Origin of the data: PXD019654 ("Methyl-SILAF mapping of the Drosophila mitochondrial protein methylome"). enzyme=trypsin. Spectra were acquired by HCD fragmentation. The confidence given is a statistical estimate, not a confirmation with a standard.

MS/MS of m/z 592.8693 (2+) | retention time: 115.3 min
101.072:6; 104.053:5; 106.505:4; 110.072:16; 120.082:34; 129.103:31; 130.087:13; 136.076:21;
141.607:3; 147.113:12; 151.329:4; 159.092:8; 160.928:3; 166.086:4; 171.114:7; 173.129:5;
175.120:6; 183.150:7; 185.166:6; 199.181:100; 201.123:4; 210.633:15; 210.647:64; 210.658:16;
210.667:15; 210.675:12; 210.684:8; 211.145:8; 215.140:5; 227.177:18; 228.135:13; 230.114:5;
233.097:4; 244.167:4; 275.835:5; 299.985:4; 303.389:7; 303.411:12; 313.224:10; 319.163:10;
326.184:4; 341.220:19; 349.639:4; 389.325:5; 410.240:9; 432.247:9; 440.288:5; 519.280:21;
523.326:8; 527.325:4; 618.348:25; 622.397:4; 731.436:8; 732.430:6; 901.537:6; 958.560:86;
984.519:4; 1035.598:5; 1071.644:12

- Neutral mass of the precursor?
  Neutral mass = 2 × (m/z − 1.00728) = 1183.724 Da.

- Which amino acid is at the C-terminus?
  The residue is lysine (K).

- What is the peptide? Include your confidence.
  IIGGLIVSIGDK
Reliability: firm
Other possibilities: nothing close

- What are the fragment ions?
  147.113: y1+ | 319.163: y3+ | 432.247: y4+ | 519.280: y5+ | 618.348: y6+ | 731.436: y7+ | 901.537: y9+ | 958.560: y10+ | 1071.644: y11+ | 227.177: b2+ | 341.220: b4+ | 129.103: y1-H2O+ | 130.087: y1-NH3+ | 527.325: y11-H2O++ | 199.181: a2+ | 313.224: a4+ | 171.114: internal IG | 173.129: internal SI-CO | 201.123: internal SI | 228.135: internal IGG

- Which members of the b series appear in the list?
  b2 and b4.

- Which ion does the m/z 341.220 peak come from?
  The peak at m/z 341.220 comes from b4+, that is, the first 4 residues (IIGG), charge 1+.

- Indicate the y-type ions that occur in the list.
  y1, y3, y4, y5, y6, y7, y9, y10 and y11.